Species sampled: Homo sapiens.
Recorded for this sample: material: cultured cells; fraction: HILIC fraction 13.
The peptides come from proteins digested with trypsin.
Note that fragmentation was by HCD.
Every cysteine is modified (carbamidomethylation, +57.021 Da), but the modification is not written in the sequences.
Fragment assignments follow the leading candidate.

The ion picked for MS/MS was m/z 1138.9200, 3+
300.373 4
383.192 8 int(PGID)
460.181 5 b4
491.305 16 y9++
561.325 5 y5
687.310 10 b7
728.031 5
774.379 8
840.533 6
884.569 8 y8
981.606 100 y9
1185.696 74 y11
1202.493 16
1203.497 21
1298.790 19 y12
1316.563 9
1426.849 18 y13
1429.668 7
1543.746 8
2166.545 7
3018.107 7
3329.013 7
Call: LCADGAVGPATNESPGIDYVQIGFPPLLSIVSR as its M+1 isotope (prob. 90%)
Formula: C152H241N39O48S
Monoisotopic mass: 3412.7337 Da
Share of listed intensity explained: 71%
Bonds covered: 8 of 32
Protein: Gem-associated protein 2 (GEMIN2, O14893)
Taxon: Homo sapiens
Order not fixed by the main ion series: L1-D4, G5-V7, G8-V20, G23-F24, P26-L28, S29-R33